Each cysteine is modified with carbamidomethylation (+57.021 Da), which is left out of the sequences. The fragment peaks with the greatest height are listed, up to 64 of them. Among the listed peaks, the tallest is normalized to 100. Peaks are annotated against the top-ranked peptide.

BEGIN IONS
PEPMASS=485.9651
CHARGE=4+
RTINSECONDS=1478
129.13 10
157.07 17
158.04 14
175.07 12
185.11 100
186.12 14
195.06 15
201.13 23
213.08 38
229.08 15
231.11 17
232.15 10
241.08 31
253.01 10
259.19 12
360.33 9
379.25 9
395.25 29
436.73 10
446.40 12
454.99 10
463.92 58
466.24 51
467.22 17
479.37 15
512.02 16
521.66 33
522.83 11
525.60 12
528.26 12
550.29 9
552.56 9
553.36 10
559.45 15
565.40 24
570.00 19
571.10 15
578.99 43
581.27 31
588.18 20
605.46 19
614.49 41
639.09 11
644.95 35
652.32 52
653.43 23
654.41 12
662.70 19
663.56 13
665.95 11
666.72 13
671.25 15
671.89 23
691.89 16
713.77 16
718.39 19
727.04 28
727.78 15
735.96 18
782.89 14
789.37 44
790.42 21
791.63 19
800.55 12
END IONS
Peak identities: 185.11 a2; 463.92 y8++; 652.32 y6; 466.24 y4; 789.37 y7; 578.99 y10++; 614.49 y11++; 213.08 b2; 521.66 y9++ or b14+++; 581.27 y5; 653.43 y6 isotope; 790.42 y7 isotope; 735.96 y13++; 157.07 y1-H2O; 467.22 y4 isotope; 671.25 y12++; 175.07 y1; 800.55 y14++; 232.15 y2; 379.25 y3
Plausible peptides:
* LVEEENADDHHADSFGR	99%
Elemental formula: C80H117N25O32; Theoretical neutral mass: 1939.8296 Da; Share of listed intensity explained: 48%; Bonds covered: 14 of 16; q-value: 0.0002; Measured neutral mass: 1939.831 Da

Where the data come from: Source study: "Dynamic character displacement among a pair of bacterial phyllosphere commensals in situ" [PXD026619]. The study's record names Rhizobium sp. Leaf68 and Sphingomonas sp. Leaf257. Proteolysis was carried out with trypsin. The fragmentation method was HCD, and the measurements were made on Orbitrap Fusion. Fragment m/z values are accurate only to about 0.5.